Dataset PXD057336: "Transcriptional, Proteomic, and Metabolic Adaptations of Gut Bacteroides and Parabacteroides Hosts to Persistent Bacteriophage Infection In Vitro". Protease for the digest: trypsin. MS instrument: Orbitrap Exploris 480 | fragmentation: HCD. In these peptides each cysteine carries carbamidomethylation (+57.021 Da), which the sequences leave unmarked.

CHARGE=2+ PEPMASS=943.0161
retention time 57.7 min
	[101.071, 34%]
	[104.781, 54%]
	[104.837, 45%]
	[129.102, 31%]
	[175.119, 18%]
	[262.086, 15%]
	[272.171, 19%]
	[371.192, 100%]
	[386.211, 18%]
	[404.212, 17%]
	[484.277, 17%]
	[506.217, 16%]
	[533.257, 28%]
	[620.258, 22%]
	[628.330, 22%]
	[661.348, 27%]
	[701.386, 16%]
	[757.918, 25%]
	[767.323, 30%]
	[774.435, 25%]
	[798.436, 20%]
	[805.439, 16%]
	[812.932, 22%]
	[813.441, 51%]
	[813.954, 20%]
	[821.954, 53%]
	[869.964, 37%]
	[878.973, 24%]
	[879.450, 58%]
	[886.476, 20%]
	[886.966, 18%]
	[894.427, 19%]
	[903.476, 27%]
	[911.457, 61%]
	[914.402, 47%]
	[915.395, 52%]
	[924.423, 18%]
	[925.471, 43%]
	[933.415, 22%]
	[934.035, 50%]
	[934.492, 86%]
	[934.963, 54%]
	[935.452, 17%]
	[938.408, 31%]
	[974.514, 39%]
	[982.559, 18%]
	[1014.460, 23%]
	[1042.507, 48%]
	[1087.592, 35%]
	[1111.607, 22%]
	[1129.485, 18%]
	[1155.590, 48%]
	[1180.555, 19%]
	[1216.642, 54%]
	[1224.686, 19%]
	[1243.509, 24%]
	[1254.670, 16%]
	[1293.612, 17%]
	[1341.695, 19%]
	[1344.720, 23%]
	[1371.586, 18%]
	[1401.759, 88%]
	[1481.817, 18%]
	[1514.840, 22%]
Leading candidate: LEQIGKELAELKEQEK
Conf.: 99%
Lower-ranked matches: -
Formula: C82H141N21O29
Monoisotopic mass: 1884.0204 Da
Precursor neutral mass: 1884.018 Da
Order taken from the database: G5-K6
Annotated peaks: 371.192 (b3); 1401.759 (y12); 1216.642 (y10); 821.954 (y14++); 813.441 (y14-NH3++); 974.514 (y8); 869.964 (b15++); 1087.592 (y9); 101.071 (immonium Q); 129.102 (y1-H2O); 533.257 (y4); 903.476 (y7); 661.348 (y5); 774.435 (y6); 757.918 (y13++); 1514.840 (y13); 1111.607 (b10); 886.476 (y15++); 798.436 (b7); 1224.686 (b11); 1481.817 (b13); 982.559 (b9); 484.277 (b4); 404.212 (y3); 805.439 (b14++); 701.386 (y12++)